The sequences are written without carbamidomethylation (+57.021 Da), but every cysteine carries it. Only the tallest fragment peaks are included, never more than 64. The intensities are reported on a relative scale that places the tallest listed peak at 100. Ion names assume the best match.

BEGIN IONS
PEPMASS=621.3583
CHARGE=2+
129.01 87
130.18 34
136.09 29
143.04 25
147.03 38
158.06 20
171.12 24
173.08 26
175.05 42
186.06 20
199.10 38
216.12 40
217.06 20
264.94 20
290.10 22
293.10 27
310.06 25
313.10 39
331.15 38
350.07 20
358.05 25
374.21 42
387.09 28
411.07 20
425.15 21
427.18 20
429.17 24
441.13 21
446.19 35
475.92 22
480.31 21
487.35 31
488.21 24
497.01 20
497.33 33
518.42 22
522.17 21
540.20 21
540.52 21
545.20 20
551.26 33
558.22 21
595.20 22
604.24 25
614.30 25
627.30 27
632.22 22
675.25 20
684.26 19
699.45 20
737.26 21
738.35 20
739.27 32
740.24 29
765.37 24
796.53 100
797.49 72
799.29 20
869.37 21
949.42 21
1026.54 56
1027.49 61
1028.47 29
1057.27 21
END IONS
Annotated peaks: 796.53 y8, 129.01 y1-H2O, 1026.54 y10, 374.21 y4, 216.12 b2, 313.10 b3-H2O, 147.03 y1, 199.10 b2-NH3, 331.15 b3, 446.19 b4, 487.35 y5, 429.17 b4-NH3, 699.45 y7
Best candidate: SKDDPLVLGAVK
Probability: 99%
Mods: none
Chemical formula: C55H96N14O18
Theoretical neutral mass: 1240.7027 Da
Precursor error: -0.5 ppm
Protein's organism: Trichodesmium erythraeum
Precursor neutral mass: 1240.702 Da
Order not shown by the fragments: S1-K2, L6-V7, G9-V11

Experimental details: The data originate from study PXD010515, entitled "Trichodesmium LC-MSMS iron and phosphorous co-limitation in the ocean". The sample was taken from Trichodesmium erythraeum IMS101. Recorded for this sample: strain: IMS101. Proteolytic enzyme: trypsin. The peptides were measured on Orbitrap Fusion. Low-resolution MS/MS; allow 0.5 m/z on fragment masses.